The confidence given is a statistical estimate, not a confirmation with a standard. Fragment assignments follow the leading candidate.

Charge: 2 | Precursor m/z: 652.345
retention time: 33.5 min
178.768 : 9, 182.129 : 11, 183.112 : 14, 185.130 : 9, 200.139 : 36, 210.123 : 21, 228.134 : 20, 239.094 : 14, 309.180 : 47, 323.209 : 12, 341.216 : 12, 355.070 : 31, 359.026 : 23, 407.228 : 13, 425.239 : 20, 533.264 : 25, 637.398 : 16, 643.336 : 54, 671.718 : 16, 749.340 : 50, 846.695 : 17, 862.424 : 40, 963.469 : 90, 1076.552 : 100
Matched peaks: y5+ at 533.264, y7+ at 749.340, y8+ at 862.424, y9+ at 963.469, y10+ at 1076.552, b2+ at 228.134, b3+ at 341.216, b2-H2O+ at 210.123, b3-H2O+ at 323.209, b4-NH3+ at 425.239, a2+ at 200.139, precursor-H2O++ at 643.336
Top candidate: QVLTLTDEAASR
Est. probability: 90%
Could also be: none
Elemental formula: C54H94N16O21; Calculated mass: 1302.6779 Da; Bond coverage: 5 of 11; Precursor neutral mass: 1302.675 Da

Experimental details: The analysed material came from Arabidopsis thaliana. Digest: trypsin.